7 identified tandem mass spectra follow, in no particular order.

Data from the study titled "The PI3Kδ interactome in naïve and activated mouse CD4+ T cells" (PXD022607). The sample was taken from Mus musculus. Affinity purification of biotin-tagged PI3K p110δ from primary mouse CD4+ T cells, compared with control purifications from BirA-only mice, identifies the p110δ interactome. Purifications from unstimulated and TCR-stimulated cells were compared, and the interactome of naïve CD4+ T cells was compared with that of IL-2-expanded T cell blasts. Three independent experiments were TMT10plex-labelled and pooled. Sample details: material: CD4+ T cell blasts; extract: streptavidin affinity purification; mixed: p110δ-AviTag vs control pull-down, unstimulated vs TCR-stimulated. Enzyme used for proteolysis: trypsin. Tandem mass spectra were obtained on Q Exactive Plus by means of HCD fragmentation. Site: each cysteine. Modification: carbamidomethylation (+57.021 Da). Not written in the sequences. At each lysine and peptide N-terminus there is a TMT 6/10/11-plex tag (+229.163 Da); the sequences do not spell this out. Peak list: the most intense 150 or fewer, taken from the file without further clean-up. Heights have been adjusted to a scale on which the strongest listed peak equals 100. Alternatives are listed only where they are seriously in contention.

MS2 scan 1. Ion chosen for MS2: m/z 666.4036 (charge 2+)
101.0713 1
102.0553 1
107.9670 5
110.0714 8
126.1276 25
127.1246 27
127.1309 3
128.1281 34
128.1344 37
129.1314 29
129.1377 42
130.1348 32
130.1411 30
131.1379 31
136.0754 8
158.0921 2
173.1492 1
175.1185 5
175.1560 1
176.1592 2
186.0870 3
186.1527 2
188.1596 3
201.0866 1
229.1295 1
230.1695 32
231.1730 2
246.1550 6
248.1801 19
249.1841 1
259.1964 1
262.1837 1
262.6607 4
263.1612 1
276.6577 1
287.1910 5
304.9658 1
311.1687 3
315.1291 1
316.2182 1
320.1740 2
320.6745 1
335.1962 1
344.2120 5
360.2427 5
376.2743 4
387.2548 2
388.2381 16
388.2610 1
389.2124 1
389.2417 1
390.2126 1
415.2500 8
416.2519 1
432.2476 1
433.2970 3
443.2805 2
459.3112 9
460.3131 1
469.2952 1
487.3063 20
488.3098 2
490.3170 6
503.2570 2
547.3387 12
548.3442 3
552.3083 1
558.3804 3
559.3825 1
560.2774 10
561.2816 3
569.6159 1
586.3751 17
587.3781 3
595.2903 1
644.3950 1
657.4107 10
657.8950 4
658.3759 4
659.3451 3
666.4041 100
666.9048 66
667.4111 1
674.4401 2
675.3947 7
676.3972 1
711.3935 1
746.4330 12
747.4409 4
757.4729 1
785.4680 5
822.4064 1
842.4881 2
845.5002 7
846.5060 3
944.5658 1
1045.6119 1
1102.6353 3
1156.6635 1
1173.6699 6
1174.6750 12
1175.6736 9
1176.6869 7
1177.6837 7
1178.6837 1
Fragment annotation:
parent 2+ 666.4041
parent 2+ 13C 666.9048
reporter 129.1377
reporter 128.1344
reporter 128.1281
tag ion 230.1695
reporter 130.1348
reporter 131.1379
reporter 130.1411
reporter 129.1314
reporter 127.1246
reporter 126.1276
b3 487.3063
b4 586.3751
b2 388.2381
y4 547.3387
y6 746.4330
b5 657.4107
a3 459.3112
y7 845.5002
y5 675.3947
y3 490.3170
b1 287.1910
b6 785.4680
a2 360.2427
parent-NH3 2+ 657.8950
y5-NH3 658.3759
y1 376.2743
y6 13C 747.4409
b4 13C 587.3781
y2 433.2970
y7 13C 846.5060
a4 558.3804
int QG 186.0870
y4 13C 548.3442
reporter 127.1309
b7 842.4881
int QG-CO 158.0921
tag ion 13C 231.1730
b3 13C 488.3098
b3-H2O 469.2952
y9 1045.6119
a6 757.4729
y8 944.5658
imm. Q 101.0713
b2 13C 389.2417
parent 2+ 13C2 667.4111
a3 13C 460.3131
y5 13C 676.3972
a4 13C 559.3825
a1 259.1964
Proposed sequence: GTVVAQGGGK
Probability correct: 99%
Order not fixed by the main ion series: none

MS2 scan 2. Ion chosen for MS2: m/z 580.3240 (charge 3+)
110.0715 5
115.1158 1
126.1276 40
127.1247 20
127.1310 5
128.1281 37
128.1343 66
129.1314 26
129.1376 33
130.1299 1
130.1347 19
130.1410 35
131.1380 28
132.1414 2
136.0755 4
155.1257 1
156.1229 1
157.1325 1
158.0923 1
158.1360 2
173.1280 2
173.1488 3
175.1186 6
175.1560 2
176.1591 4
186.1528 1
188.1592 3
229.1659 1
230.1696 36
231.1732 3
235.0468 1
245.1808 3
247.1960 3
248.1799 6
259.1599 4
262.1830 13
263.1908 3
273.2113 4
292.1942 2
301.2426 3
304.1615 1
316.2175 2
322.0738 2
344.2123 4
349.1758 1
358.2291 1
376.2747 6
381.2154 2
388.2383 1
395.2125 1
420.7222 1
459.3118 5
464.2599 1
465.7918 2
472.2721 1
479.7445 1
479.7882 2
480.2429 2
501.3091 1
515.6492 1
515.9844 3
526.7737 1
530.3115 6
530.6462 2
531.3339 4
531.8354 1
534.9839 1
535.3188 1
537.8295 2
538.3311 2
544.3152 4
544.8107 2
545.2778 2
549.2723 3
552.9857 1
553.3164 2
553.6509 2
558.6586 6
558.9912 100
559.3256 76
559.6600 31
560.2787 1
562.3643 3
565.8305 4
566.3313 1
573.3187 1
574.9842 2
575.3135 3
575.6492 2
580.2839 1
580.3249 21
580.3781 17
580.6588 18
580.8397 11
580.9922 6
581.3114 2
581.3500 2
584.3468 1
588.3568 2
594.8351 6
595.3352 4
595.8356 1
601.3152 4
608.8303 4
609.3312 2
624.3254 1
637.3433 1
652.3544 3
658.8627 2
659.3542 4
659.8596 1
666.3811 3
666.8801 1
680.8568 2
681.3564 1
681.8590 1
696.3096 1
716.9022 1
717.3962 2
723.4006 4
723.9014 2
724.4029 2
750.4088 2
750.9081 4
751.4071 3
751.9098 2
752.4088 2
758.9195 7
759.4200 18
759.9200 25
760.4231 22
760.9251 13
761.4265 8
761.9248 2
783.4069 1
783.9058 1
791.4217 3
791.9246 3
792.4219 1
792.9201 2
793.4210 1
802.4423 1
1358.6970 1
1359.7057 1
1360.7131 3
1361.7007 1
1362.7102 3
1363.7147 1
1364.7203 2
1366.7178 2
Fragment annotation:
parent-CH4SO 3+ 558.9912
parent-CH4SO 3+ 13C 559.3256
reporter 128.1343
reporter 126.1276
reporter 128.1281
tag ion 230.1696
reporter 130.1410
reporter 129.1376
parent-CH4SO 3+ 13C2 559.6600
reporter 131.1380
reporter 129.1314
parent 3+ 580.3249
reporter 127.1247
reporter 130.1347
parent 3+ 13C 580.6588
parent 3+ 13C2 580.9922
y1 376.2747
reporter 127.1310
y2-CH4SO 459.3118
b5 2+ 544.3152
b1 344.2123
b6 2+ 608.8303
b3 601.3152
tag ion 13C 231.1732
y3 652.3544
y4-CH4SO 717.3962
b6 2+ 13C 609.3312
b4 2+ 479.7882
reporter 13C 132.1414
a1 316.2175
y3-CH4SO 588.3568
b2 472.2721
a3 573.3187
reporter 130.1299
Proposed sequence: NQEKEEM[Oxidation]K
Probability correct: 90%
Order not fixed by the main ion series: none

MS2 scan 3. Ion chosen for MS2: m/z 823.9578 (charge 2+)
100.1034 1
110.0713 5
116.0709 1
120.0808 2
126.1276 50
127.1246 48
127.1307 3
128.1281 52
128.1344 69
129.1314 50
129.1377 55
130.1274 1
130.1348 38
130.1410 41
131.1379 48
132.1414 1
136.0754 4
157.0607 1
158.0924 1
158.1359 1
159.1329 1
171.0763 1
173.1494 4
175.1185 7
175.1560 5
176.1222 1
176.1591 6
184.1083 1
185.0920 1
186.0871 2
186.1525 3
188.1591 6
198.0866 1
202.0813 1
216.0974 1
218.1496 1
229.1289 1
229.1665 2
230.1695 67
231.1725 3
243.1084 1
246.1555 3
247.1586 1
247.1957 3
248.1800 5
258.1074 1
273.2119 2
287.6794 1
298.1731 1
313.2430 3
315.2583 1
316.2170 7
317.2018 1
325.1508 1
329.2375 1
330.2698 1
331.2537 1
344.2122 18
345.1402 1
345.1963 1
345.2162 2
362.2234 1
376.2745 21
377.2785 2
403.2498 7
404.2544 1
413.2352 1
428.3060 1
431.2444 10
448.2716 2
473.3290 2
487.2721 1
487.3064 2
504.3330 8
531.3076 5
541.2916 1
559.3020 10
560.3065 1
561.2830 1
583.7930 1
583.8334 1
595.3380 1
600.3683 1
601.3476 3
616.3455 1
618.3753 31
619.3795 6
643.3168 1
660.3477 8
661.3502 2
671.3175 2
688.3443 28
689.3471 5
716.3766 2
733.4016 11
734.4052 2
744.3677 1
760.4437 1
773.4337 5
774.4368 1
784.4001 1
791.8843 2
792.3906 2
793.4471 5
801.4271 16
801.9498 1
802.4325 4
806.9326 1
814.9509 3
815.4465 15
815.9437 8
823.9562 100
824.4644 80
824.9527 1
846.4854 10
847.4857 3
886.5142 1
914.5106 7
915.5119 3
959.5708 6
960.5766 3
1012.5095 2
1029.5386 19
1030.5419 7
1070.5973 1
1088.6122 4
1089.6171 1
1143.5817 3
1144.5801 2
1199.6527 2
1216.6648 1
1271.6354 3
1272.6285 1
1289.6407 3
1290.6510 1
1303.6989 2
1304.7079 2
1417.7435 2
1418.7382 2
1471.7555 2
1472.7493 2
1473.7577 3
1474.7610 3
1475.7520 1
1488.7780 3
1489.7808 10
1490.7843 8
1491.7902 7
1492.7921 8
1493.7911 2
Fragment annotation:
parent 2+ 823.9562
parent 2+ 13C 824.4644
reporter 128.1344
tag ion 230.1695
reporter 129.1377
reporter 128.1281
reporter 129.1314
reporter 126.1276
reporter 131.1379
reporter 127.1246
reporter 130.1410
reporter 130.1348
y3 618.3753
b4 688.3443
y1 376.2745
b7 1029.5386
b1 344.2122
b5 801.4271
parent-NH3 2+ 815.4465
y4 733.4016
y5 846.4854
b2 431.2444
b3 559.3020
parent-NH3 2+ 13C 815.9437
y2 504.3330
a4 660.3477
b6 914.5106
a1 316.2170
a2 403.2498
b7 13C 1030.5419
y6 959.5708
y3 13C 619.3795
b4 13C 689.3471
a5 773.4337
a3 531.3076
y7 1088.6122
b5 13C 802.4325
b8 1143.5817
tag ion 13C 231.1725
reporter 127.1307
y6 13C 960.5766
y5 13C 847.4857
parent-H2O 2+ 814.9509
y3-NH3 601.3476
b9 1271.6354
b6 13C 915.5119
b4-NH3 671.3175
b8 13C 1144.5801
y4 13C 734.4052
y1 13C 377.2785
b7-NH3 1012.5095
a4 13C 661.3502
y9 13C 1304.7079
y9 1303.6989
y2-NH3 487.3064
y8-NH3 1199.6527
y4-NH3 716.3766
b1 13C 345.2162
b9 13C 1272.6285
int SQ 216.0974
reporter 13C 132.1414
b3 13C 560.3065
y7 13C 1089.6171
b2-H2O 413.2352
reporter 130.1274
a6 886.5142
y8 1216.6648
y7-H2O 1070.5973
int SQE 345.1402
b3-H2O 541.2916
b5-NH3 784.4001
int NQ 243.1084
int QE 258.1074
a5 13C 774.4368
int SQ-H2O 198.0866
y3-H2O 600.3683
a2 13C 404.2544
Proposed sequence: NSQEILDNQK
Probability correct: 99%
Order not fixed by the main ion series: none

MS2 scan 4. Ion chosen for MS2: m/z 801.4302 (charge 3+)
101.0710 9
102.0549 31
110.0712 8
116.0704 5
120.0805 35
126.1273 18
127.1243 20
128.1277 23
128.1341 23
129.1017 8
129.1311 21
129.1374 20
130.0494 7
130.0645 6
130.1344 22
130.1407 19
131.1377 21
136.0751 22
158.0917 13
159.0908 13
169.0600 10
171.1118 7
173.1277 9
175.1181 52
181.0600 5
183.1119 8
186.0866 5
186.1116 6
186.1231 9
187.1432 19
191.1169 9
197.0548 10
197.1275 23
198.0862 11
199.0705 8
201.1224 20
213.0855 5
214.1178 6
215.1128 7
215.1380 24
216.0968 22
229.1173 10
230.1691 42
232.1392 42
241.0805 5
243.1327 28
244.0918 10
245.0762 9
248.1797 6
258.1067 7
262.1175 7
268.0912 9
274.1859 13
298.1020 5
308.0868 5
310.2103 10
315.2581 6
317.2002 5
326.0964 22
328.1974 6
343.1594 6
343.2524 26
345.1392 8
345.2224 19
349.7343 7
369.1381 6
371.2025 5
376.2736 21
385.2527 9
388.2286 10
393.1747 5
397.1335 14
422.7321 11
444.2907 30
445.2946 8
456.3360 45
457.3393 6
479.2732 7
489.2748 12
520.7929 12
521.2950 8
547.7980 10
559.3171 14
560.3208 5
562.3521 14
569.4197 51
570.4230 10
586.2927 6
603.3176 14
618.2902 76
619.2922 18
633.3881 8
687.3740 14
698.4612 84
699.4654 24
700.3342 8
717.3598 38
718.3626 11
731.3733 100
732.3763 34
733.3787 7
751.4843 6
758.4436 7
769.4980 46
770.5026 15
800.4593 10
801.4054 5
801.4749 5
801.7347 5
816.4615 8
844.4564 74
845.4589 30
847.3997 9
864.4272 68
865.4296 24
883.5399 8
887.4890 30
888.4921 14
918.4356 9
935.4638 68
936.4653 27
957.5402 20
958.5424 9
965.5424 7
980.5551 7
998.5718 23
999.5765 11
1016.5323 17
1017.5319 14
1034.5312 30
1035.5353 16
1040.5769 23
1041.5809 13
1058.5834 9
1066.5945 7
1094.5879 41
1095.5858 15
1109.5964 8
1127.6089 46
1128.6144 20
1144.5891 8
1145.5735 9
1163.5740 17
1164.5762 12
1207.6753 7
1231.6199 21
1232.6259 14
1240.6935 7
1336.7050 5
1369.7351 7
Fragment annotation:
b5 731.3733
b4 618.2902
b6 844.4564
y1 175.1181
tag ion 230.1691
y2 232.1392
b5 13C 732.3763
imm. E 102.0549
y8 887.4890
b6 13C 845.4589
y4 444.2907
b8-H2O 1040.5769
reporter 128.1341
reporter 128.1277
reporter 130.1344
reporter 129.1311
reporter 131.1377
y11 1231.6199
b7 957.5402
reporter 129.1374
reporter 127.1243
y3 345.2224
reporter 130.1407
b4 13C 619.2922
reporter 126.1273
y9 1016.5323
y6 687.3740
y9 13C 1017.5319
y11 13C 1232.6259
y5 559.3171
y8 13C 888.4921
y1-NH3 158.0917
b8-H2O 13C 1041.5809
imm. Q 101.0710
b7 13C 958.5424
b8 1058.5834
y10 1144.5891
y4 13C 445.2946
int SQE 345.1392
a6 816.4615
b10-H2O 1240.6935
b5 13C2 733.3787
y2-NH3 215.1128
b11-NH3 1369.7351
int QDV 343.1594
y3-NH3 328.1974
b1 317.2002
y5 13C 560.3208
Proposed sequence: SEGDLILTLSQESLQDVLGR
Probability correct: 99%
Order not fixed by the main ion series: E2-D4, S13-L14

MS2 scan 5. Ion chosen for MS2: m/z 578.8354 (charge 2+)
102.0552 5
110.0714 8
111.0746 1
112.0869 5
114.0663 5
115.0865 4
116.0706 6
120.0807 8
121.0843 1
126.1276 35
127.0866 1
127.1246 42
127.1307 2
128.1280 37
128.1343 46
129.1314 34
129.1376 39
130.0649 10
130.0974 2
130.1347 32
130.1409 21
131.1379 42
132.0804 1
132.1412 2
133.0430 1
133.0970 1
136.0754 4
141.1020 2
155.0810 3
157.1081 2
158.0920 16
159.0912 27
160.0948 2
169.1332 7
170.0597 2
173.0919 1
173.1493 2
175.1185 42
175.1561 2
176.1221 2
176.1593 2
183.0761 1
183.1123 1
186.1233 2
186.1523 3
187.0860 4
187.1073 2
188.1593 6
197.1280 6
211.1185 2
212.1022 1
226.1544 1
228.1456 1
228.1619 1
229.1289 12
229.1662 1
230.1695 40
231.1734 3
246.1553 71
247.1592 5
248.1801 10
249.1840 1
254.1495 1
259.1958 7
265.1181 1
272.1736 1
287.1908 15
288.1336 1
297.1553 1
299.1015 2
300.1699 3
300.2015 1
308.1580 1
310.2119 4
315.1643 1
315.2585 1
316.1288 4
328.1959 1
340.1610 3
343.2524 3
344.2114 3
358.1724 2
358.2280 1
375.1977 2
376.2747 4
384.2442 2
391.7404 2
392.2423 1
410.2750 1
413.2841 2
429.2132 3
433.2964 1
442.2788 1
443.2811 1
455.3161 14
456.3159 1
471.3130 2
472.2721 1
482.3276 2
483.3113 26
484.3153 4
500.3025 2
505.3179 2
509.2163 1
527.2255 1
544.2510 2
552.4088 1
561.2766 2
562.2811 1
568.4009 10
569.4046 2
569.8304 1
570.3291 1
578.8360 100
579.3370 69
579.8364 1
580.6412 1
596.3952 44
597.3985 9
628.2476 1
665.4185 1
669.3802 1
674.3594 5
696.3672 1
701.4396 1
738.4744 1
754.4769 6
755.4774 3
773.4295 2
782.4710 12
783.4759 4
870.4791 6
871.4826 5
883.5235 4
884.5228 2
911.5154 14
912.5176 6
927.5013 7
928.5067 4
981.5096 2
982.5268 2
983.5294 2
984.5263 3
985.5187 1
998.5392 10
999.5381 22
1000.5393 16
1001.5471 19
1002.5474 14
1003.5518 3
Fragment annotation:
parent 2+ 578.8360
y2 246.1553
parent 2+ 13C 579.3370
reporter 128.1343
b4 596.3952
reporter 131.1379
y1 175.1185
reporter 127.1246
tag ion 230.1695
reporter 129.1376
reporter 128.1280
reporter 126.1276
reporter 129.1314
reporter 130.1347
imm. W 159.0912
b3 483.3113
reporter 130.1409
y1-NH3 158.0920
b1 287.1908
a3 455.3161
b6 911.5154
b5 782.4710
y2-NH3 229.1289
a4 568.4009
b4 13C 597.3985
int PV-CO 169.1332
a1 259.1958
a5 754.4769
y7 870.4791
int PV 197.1280
b6 13C 912.5176
y2 13C 247.1592
imm. E 102.0552
imm. R-NH3 112.0869
y5 674.3594
y7 13C 871.4826
a6 883.5235
b5 13C 783.4759
b3 13C 484.3153
int WE 316.1288
int PVL 310.2119
int LW 300.1699
tag ion 13C 231.1734
a5 13C 755.4774
int LWE 429.2132
a6 13C 884.5228
y4 561.2766
imm. W 13C 160.0948
y4-NH3 544.2510
y3 375.1977
a4 13C 569.4046
y1 13C 176.1221
y3-NH3 358.1724
b2 384.2442
reporter 127.1307
y1-H2O 157.1081
y6 773.4295
reporter 13C 132.1412
parent-H2O 2+ 569.8304
a3 13C 456.3159
parent-H2O 2+ 13C 570.3291
int WE-CO 288.1336
int LW-CO 272.1736
y2-H2O 228.1456
parent 2+ 13C2 579.8364
int PVLWEA 696.3672
y4 13C 562.2811
Proposed sequence: GPVLWEAR
Probability correct: 99%
Order not fixed by the main ion series: none

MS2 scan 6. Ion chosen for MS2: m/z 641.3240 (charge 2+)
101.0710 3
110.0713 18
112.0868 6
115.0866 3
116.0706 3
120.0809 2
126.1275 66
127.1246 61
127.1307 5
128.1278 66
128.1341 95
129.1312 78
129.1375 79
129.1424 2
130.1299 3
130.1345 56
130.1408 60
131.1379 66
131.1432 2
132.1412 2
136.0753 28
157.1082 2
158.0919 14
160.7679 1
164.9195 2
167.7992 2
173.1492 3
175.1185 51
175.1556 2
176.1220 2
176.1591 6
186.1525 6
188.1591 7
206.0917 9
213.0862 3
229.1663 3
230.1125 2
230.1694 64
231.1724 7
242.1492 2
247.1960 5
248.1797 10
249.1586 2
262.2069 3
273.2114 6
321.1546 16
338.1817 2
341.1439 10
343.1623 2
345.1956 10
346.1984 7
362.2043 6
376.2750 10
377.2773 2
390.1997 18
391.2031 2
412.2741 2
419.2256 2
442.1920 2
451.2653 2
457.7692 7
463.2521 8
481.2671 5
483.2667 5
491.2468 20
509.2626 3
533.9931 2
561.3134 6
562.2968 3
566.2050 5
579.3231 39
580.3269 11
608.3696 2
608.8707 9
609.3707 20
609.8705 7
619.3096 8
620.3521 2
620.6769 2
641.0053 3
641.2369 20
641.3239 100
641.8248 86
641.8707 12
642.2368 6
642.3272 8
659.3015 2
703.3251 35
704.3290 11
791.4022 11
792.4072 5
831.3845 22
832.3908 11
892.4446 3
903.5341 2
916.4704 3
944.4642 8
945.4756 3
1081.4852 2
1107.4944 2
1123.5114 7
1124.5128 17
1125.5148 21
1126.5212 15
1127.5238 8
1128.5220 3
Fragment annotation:
parent 2+ 641.3239
reporter 128.1341
parent 2+ 13C 641.8248
reporter 129.1375
reporter 129.1312
reporter 126.1275
reporter 131.1379
reporter 128.1278
tag ion 230.1694
reporter 127.1246
reporter 130.1408
reporter 130.1345
y1 175.1185
y4 579.3231
b4 703.3251
imm. Y 136.0753
b5 831.3845
b2 491.2468
b1 390.1997
y2-NH3 321.1546
y1-NH3 158.0919
y6 791.4022
b5 13C 832.3908
y4 13C 580.3269
b4 13C 704.3290
int PDQ 341.1439
b6 944.4642
a2 463.2521
parent 2+ 13C2 642.3272
tag ion 13C 231.1724
a1 362.2043
y4-H2O 561.3134
imm. R-NH3 112.0868
reporter 127.1307
y6 13C 792.4072
int PD 213.0862
a6 916.4704
b6 13C 945.4756
y7 892.4446
imm. Q 101.0710
y4-NH3 562.2968
reporter 130.1299
reporter 131.1432
reporter 129.1424
reporter 13C 132.1412
y2 338.1817
int QL 242.1492
int TPDQ 442.1920
y3 451.2653
b1 13C 391.2031
y1-H2O 157.1082
y1 13C 176.1220
Proposed sequence: CTPDQLYR
Probability correct: 99%
Order not fixed by the main ion series: P3-D4

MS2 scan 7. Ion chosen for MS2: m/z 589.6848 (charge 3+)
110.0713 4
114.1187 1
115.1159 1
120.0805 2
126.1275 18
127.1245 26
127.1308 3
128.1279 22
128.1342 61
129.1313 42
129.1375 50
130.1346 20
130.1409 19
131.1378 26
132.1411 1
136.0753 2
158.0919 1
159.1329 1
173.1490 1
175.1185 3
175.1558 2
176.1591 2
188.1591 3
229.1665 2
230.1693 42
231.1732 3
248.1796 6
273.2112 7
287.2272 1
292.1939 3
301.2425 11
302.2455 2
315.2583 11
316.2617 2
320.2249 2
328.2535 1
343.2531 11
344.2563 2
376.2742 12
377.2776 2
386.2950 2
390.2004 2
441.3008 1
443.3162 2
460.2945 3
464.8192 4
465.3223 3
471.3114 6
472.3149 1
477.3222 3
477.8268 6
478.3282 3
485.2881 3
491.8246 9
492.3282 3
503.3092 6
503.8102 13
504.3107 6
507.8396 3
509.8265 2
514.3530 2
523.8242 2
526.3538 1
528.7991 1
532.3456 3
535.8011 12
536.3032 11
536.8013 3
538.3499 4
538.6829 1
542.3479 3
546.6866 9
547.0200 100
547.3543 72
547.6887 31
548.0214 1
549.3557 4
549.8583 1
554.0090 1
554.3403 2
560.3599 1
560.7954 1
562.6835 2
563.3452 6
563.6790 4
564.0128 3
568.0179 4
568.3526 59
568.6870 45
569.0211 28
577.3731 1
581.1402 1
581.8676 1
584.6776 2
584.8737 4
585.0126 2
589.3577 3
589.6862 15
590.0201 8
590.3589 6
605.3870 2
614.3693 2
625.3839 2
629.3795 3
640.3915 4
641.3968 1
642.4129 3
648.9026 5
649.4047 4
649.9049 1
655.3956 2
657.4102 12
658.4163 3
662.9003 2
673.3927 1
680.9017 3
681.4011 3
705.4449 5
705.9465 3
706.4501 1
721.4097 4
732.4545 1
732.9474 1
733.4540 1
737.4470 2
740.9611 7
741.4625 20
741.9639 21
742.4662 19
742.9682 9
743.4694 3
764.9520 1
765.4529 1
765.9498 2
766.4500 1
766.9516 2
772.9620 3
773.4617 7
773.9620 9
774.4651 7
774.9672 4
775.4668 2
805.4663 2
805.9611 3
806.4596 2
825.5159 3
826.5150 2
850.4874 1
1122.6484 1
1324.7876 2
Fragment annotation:
reporter 128.1342
parent-CH4SO 3+ 568.3526
reporter 129.1375
parent-CH4SO 3+ 13C 568.6870
tag ion 230.1693
reporter 129.1313
parent-CH4SO 3+ 13C2 569.0211
reporter 131.1378
reporter 127.1245
reporter 128.1279
reporter 130.1346
reporter 130.1409
reporter 126.1275
parent 3+ 589.6862
y1 376.2742
y4-CH4SO 657.4102
b1 343.2531
a1 315.2583
parent 3+ 13C 590.0201
b2 471.3114
b6-H2O 2+ 563.3452
parent 3+ 13C2 590.3589
y4 721.4097
y2 477.3222
b3 542.3479
y2-NH3 460.2945
y4-CH4SO 13C 658.4163
reporter 127.1308
tag ion 13C 231.1732
y1 13C 377.2776
a2 443.3162
a1 13C 316.2617
b5 2+ 523.8242
b4-CH4SO 625.3839
b1 13C 344.2563
a3 514.3530
reporter 13C 132.1411
y3-CH4SO 560.3599
b2 13C 472.3149
Proposed sequence: IQAM[Oxidation]KPM[Oxidation]TK
Probability correct: 90%
Order not fixed by the main ion series: M4-K5, P6-M7